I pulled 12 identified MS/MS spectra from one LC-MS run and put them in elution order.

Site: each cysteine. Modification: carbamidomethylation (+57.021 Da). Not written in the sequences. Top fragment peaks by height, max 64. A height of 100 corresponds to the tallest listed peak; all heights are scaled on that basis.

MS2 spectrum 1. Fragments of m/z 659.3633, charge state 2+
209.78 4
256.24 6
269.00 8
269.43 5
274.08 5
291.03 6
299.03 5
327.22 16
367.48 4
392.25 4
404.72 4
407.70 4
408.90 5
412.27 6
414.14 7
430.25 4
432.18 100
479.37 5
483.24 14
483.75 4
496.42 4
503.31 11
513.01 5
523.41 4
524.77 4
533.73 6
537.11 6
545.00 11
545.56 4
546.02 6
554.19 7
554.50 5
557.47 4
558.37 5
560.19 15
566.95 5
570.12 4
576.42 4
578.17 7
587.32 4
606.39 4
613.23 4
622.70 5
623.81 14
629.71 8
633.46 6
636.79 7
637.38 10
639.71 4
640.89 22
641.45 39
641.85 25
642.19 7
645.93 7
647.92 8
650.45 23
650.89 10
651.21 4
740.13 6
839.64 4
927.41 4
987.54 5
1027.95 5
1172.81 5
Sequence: RAGSLPASVSTSGK - high
Elemental formula: C54H96N18O20
What each peak is: y3-NH3 at 274.08 | y3 at 291.03 | b7 2+ at 327.22 | y4 at 392.25 | a6 at 554.19 | y6-H2O at 560.19 | y6 at 578.17 | p-H2O 2+ at 650.45

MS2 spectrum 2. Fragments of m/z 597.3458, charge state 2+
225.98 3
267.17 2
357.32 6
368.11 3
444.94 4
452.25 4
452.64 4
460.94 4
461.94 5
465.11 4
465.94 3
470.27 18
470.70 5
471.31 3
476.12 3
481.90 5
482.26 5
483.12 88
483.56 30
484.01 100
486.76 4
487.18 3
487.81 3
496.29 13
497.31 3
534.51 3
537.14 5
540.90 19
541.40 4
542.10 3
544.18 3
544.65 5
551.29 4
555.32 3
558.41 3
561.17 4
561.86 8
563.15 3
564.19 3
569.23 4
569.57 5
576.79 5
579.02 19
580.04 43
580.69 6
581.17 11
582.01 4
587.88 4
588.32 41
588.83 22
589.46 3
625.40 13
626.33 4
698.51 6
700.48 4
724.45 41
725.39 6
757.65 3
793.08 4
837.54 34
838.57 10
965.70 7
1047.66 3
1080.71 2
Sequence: IDKLVEYSVK - high
Elemental formula: C55H92N12O17
What each peak is: b3 at 357.32 | b4 at 470.27 | y8 2+ at 483.12 | y4 at 496.29 | y4 iso1 at 497.31 | y9 2+ at 540.90 | b5 at 569.57 | p-H2O 2+ at 588.32 | y5 at 625.40 | y5 iso1 at 626.33 | b6 at 698.51 | y6 at 724.45 | y6 iso1 at 725.39 | y7 at 837.54 | y7 iso1 at 838.57 | y8 at 965.70 | b9 at 1047.66 | y9 at 1080.71

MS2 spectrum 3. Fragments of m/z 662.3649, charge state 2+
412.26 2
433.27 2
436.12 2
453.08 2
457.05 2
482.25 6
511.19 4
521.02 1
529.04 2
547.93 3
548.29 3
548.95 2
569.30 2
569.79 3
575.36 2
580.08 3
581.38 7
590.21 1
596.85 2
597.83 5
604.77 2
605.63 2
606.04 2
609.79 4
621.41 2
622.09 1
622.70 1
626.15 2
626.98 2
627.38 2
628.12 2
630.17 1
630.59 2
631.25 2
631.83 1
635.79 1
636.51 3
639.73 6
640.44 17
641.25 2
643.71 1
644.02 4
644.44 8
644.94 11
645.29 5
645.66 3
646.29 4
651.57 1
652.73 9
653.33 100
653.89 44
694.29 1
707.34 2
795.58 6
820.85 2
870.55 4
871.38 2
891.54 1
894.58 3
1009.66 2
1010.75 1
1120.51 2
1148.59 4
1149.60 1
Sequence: EGKDVTIVTFSK - high
Elemental formula: C59H98N14O20
What each peak is: y4 at 482.25 | b5-H2O at 511.19 | y5 at 581.38 | y11 2+ at 597.83 | p-H2O 2+ at 653.33 | y7 at 795.58 | y8 at 894.58 | y9 at 1009.66 | y9 iso1 at 1010.75

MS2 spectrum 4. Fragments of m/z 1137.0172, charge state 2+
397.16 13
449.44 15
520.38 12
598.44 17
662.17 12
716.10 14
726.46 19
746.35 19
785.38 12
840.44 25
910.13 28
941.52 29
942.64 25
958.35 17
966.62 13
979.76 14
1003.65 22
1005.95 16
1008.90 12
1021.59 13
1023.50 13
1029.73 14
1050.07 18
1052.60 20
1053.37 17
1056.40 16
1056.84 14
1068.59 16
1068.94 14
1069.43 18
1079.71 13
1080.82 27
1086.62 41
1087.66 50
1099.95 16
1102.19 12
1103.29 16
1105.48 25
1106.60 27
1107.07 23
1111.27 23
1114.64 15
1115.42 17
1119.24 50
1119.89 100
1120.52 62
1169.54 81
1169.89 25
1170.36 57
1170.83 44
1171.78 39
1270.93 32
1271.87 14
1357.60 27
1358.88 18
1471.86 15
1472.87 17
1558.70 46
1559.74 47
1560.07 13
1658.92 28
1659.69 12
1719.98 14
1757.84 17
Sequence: ATTNEVVSNSTPMTNGGYMNGK - fairly high
Elemental formula: C92H149N27O36S2
What each peak is: y4 at 449.44 | b6-H2O at 598.44 | y7 at 726.46 | b8-NH3 at 785.38 | y8 at 840.44 | y9 at 941.52 | b10 at 1003.65 | b11-H2O at 1086.62 | b11-NH3 at 1087.66 | y11 at 1169.54 | y12 at 1270.93 | y12 iso1 at 1271.87 | y13 at 1357.60 | y14 at 1471.86 | y14 iso1 at 1472.87 | y15 at 1558.70 | y15 iso1 at 1559.74

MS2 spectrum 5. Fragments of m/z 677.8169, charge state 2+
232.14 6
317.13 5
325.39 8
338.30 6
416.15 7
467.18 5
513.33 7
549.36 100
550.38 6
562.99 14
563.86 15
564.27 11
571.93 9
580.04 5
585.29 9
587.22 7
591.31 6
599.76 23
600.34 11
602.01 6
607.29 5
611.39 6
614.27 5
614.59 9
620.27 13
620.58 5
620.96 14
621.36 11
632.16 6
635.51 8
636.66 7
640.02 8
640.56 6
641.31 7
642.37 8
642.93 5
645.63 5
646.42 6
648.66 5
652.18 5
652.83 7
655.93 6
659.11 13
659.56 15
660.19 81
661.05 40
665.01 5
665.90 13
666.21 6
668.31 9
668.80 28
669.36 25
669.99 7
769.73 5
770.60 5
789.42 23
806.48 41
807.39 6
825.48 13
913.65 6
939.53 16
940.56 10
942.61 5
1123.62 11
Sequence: GVCVNFEPGYGR - high
Elemental formula: C59H87N17O18S
What each peak is: y2 at 232.14 | b3 at 317.13 | b4 at 416.15 | b5-NH3 at 513.33 | y5 at 549.36 | y5 iso1 at 550.38 | y10 2+ at 599.76 | p-H2O 2+ at 668.80 | b7-NH3 at 789.42 | b7 at 806.48 | y7 at 825.48 | y8 at 939.53 | y8 iso1 at 940.56 | b9-H2O at 942.61 | b10 at 1123.62

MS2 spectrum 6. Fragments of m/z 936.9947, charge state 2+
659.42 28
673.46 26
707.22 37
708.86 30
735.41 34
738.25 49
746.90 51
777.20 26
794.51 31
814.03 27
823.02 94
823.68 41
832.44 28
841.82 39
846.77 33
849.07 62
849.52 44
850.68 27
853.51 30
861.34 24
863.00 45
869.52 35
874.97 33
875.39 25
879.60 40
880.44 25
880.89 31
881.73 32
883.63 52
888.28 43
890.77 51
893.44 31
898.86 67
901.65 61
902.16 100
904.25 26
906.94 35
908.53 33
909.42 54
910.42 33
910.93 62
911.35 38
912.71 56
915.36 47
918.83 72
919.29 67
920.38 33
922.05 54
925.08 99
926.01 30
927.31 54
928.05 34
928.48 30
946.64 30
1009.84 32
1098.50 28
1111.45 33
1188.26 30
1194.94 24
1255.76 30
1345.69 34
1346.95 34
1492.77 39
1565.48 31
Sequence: GPIIFTGYYKDEIQTK - fairly high
Elemental formula: C88H133N19O26
What each peak is: y11 2+ at 673.46 | y12 2+ at 746.90 | b8 at 849.52 | b8 iso1 at 850.68 | y7 at 861.34 | y15 2+ at 908.53 | p-H2O 2+ at 928.05 | b11 at 1255.76 | y11 at 1345.69 | y12 at 1492.77

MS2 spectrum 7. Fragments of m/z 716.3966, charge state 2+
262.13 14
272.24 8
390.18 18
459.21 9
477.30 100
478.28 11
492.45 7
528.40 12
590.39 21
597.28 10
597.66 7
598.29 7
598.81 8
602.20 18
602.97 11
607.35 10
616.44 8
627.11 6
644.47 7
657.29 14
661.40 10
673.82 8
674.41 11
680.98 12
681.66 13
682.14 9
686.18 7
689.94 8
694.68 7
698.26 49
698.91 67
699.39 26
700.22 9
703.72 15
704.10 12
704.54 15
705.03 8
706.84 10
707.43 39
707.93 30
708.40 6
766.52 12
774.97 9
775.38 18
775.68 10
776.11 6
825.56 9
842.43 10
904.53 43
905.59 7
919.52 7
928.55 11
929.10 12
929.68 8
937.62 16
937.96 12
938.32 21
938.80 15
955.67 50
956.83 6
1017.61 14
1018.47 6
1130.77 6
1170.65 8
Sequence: VTTLLENALSQSR - high
Elemental formula: C60H106N18O22
What each peak is: y2 at 262.13 | y3 at 390.18 | y4 at 477.30 | y4 iso1 at 478.28 | b5 at 528.40 | y5 at 590.39 | y11 2+ at 616.44 | y6-NH3 at 644.47 | y6 at 661.40 | p-H2O 2+ at 707.43 | y7 at 775.38 | b8-NH3 at 825.56 | b8 at 842.43 | y8 at 904.53 | y8 iso1 at 905.59 | b9-H2O at 937.62 | b9 at 955.67 | b9 iso1 at 956.83 | y9 at 1017.61 | y9 iso1 at 1018.47 | y10 at 1130.77 | b11 at 1170.65

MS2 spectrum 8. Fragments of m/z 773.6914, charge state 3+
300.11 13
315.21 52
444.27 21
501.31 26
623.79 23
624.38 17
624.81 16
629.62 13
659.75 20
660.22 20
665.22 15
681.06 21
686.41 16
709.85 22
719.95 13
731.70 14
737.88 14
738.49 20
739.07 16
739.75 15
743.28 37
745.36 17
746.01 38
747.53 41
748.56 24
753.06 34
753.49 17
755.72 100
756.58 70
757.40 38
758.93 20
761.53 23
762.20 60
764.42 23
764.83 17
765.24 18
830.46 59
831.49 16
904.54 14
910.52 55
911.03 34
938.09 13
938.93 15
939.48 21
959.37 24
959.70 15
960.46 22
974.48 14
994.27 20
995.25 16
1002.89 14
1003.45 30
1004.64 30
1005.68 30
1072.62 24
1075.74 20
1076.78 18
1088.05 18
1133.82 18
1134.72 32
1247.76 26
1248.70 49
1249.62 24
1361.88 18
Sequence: TDDQIIEVASNSSGSYPENHR - fairly high
Elemental formula: C95H147N29O39
What each peak is: y11 2+ at 624.38 | b13 2+ at 681.06 | b6 at 686.41 | y14 2+ or b15 2+ at 753.06 | y8 at 959.37 | b10 at 1072.62 | y11 at 1247.76

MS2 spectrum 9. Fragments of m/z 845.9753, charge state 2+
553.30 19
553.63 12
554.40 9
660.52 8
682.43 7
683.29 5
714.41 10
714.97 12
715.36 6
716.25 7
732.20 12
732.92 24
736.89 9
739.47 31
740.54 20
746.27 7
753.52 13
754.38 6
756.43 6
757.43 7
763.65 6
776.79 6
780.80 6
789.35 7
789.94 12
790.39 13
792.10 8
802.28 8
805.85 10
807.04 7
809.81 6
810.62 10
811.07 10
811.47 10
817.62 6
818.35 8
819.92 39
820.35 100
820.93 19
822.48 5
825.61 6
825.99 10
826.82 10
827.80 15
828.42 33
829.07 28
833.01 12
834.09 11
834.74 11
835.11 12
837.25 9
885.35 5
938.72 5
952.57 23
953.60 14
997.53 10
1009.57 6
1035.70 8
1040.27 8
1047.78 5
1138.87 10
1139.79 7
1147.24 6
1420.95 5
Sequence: VSPELEVVVGEPALPR - fairly high
Elemental formula: C76H127N19O24
What each peak is: y5 at 553.30 | y6 at 682.43 | y7 at 739.47 | p-H2O 2+ at 837.25 | b9 at 952.57 | b9 iso1 at 953.60 | b10 at 1009.57

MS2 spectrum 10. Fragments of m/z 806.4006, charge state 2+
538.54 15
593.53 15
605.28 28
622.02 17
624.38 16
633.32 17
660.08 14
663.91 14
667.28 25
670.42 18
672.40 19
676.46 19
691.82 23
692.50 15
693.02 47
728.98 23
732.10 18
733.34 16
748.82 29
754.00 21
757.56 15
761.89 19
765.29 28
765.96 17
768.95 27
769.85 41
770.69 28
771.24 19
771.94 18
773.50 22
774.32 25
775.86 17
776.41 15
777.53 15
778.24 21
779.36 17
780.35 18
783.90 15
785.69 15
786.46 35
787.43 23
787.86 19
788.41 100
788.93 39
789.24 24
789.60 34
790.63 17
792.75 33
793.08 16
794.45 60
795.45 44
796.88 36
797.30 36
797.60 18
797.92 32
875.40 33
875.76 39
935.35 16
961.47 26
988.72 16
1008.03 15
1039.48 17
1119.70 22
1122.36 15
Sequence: IYSEMIGNVMIDAR - fairly high
Elemental formula: C69H114N18O22S2
What each peak is: y5 at 605.28 | b5 at 624.38 | b7-H2O at 776.41 | b7 at 794.45 | p-H2O 2+ at 797.30 | y8 at 875.40 | y9 at 988.72 | y10 at 1119.70

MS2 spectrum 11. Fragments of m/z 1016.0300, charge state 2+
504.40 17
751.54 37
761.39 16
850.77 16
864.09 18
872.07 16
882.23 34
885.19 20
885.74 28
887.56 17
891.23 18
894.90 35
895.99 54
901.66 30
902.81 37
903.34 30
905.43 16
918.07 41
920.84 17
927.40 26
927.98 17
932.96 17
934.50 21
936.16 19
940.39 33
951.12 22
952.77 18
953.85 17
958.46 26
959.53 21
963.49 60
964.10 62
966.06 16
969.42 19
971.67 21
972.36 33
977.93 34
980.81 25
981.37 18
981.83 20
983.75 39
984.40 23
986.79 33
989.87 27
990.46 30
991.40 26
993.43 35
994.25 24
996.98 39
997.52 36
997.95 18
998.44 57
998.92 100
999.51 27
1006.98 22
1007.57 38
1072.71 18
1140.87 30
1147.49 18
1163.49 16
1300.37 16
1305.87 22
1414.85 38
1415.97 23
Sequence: EIFNISGEKYVTFDGLAK - fairly high
Elemental formula: C94H143N21O29
What each peak is: b4 at 504.40 | y7 at 751.54 | b7 at 761.39 | y16 2+ at 894.90 | p-H2O 2+ at 1006.98 | b10-H2O at 1163.49 | y13 at 1414.85 | y13 iso1 at 1415.97

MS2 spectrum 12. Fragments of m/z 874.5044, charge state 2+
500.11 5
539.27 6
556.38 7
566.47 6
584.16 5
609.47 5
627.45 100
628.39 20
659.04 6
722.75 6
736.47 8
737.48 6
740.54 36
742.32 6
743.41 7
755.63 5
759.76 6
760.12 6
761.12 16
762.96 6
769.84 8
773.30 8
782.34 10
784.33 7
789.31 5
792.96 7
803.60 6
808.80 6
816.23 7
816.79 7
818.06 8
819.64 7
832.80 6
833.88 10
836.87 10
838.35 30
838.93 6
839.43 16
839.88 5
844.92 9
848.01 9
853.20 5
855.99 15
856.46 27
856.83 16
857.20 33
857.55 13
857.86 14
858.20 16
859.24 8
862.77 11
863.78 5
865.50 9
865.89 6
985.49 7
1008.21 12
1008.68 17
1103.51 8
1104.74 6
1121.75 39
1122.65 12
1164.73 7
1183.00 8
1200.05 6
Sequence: [Gln->pyro-Glu]-QIIDLGNTGLLPLEIR - fairly high
Elemental formula: C79H134N20O24
What each peak is: b5 at 566.47 | y5-H2O at 609.47 | y5 at 627.45 | y5 iso1 at 628.39 | y6 at 740.54 | b8 at 838.35 | p-H2O 2+ at 865.50 | b10 at 1008.68 | b11 at 1121.75 | b11 iso1 at 1122.65 | y11-H2O at 1164.73

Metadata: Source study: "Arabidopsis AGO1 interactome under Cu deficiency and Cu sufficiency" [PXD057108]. The sample under study is from Arabidopsis thaliana. The study searches for proteins interacting with ARGONAUTE 1 (AGO1) in Arabidopsis seedlings grown under copper deficiency or copper sufficiency. Twin-Strep-tagged AGO1 complexes from independent transgenic lines were affinity purified and identified by tandem MS, with a TST-GFP line as a control for nonspecific binding. Sample details: strain: Col-0; material: seedlings; time: 12 days growth; extract: Strep-Tactin affinity purification of TST-AGO1 complexes. Proteins were subjected to digestion with trypsin. The fragmentation method was CID, and the measurements were made on Orbitrap Fusion. Fragment m/z values are accurate only to about 0.5.